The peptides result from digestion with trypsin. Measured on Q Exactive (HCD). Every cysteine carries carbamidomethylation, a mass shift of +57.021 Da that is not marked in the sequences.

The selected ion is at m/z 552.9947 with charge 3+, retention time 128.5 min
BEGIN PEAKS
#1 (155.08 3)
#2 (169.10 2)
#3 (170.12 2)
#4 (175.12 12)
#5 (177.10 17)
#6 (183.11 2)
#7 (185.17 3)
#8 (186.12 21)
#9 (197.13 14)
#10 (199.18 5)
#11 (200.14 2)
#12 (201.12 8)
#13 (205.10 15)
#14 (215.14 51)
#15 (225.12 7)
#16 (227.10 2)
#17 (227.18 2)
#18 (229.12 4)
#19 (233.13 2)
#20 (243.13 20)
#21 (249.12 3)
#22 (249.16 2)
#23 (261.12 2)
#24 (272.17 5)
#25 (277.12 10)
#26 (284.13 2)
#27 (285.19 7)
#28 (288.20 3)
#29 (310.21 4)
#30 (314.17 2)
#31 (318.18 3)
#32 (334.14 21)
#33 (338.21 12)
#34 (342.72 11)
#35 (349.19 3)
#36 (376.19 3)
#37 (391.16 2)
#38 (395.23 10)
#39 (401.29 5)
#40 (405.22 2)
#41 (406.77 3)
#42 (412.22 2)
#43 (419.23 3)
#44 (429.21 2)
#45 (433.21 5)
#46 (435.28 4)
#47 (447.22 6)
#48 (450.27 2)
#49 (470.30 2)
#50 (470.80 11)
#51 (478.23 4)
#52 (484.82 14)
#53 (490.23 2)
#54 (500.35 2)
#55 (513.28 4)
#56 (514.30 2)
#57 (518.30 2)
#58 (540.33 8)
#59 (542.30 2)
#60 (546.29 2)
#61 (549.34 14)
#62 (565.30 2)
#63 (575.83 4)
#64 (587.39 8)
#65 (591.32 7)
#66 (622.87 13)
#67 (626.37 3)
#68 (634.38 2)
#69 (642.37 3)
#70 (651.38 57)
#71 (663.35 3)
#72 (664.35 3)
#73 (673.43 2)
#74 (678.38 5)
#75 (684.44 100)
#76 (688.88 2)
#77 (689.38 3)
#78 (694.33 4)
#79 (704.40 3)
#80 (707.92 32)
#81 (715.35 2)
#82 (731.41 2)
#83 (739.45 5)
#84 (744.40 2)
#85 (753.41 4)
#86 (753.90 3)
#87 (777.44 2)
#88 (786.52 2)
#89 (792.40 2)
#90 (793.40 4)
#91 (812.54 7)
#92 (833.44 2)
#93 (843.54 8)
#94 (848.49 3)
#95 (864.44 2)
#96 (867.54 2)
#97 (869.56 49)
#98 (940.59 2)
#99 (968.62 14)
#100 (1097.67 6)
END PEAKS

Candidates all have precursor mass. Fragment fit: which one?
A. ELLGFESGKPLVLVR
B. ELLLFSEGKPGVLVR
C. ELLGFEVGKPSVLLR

Which one? C, ELLGFEVGKPSVLLR.

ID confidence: 0.99
Explained peaks:
y6+	684.44
y12++	651.38
a2+	215.14
y8+	869.56
y13++	707.92
internal-GFE	334.14
internal-GK	186.12
b2+	243.13
internal-GF-CO	177.10
internal-GF	205.10
y9++	484.82
y10++	549.34
y9+	968.62
y11++	622.87
y1+	175.12
b3-H2O+	338.21
y6++	342.72
b4-H2O+	395.23
internal-FE	277.12
y10-H2O++	540.33
y5+	587.39
internal-EV-CO	201.12
b2-H2O+	225.12
y7+	812.54
y5-H2O++	285.19
internal-LGFE	447.22
y10+	1097.67
y3+	401.29
internal-GFEV	433.21
internal-LL-CO	199.18
y8++	435.28
internal-EV	229.12
y7++	406.77
internal-FE-CO	249.12
internal-LGF	318.18
y2+	288.20
y12-H2O++	642.37
internal-FEV	376.19
internal-LL	227.18
y4+	500.35
b5-H2O+	542.30
Likely also present: RLNEILKPEGPEELIEAMK, 4+, precursor 553.05. Ions: y3+ 349.19, y4+ 478.23, b4+ 513.28, y5+ 591.32, b5+ 626.37, y6+ 704.40, b6+ 739.45, y7+ 833.44, b7+ 867.54